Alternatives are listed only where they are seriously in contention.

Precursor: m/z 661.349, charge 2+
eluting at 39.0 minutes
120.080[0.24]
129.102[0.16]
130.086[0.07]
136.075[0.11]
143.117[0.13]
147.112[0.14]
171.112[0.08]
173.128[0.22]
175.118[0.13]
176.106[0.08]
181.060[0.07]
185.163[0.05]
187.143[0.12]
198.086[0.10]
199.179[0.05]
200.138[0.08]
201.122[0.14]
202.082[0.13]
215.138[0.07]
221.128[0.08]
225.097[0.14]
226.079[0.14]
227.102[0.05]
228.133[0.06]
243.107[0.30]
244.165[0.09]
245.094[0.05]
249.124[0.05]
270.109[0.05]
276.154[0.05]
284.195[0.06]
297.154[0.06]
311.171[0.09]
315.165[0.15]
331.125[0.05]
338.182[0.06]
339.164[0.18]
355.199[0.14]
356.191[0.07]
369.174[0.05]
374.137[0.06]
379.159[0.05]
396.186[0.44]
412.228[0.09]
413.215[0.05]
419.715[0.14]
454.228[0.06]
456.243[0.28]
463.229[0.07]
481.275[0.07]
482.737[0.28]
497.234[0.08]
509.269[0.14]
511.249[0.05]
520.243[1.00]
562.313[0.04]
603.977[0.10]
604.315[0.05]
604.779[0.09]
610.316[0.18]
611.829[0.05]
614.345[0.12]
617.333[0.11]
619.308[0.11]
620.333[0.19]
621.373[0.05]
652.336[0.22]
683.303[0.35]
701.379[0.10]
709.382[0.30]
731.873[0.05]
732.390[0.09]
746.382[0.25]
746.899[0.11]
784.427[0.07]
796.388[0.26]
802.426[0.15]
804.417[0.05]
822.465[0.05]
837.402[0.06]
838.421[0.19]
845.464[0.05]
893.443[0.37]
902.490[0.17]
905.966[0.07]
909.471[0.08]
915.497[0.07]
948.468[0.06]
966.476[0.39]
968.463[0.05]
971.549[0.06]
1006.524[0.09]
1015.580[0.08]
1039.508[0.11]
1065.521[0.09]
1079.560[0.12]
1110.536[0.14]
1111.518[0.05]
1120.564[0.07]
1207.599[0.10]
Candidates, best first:
1) QNLGLLYPM[+15.9949]EK (highly likely)
Modifications: oxidation on M9; Formula: C59H96N14O18S; Calculated mass: 1320.6748 Da; Share of listed intensity explained: 39%; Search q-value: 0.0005; Organism: Caenorhabditis elegans; Stretches of unproven order: Q1-N2, P8-M9
Fragment matches: 129.102 -> y1-H2O, 130.086 -> y1-NH3, 136.075 -> Imm-Y, 147.112 -> y1, 225.097 -> b2-H2O, 226.079 -> b2-NH3, 243.107 -> b2, 276.154 -> y2, 284.195 -> internal LGL, 338.182 -> b3-H2O, 339.164 -> b3-NH3, 356.191 -> b3, 374.137 -> internal PM[+15.9949]E, 396.186 -> b4-NH3, 413.215 -> b4, 456.243 -> y4-CH4SO, 509.269 -> b5-NH3, 520.243 -> y4, 619.308 -> y5-CH4SO, 621.373 -> b6-H2O, 652.336 -> parent-H2O++, 683.303 -> y5, 732.390 -> y6-CH4SO, 784.427 -> b7-H2O, 796.388 -> y6, 902.490 -> y8-CH4SO, 909.471 -> y7, 1015.580 -> y9-CH4SO

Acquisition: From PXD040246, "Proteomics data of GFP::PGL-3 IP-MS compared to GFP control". Sample: Caenorhabditis elegans. Conditions of this sample: material: embryos; treatment: heat stress (26 °C); extract: GFP-Trap immunoprecipitation. Proteolysis: trypsin. Data were collected with HCD fragmentation on Orbitrap Exploris 480.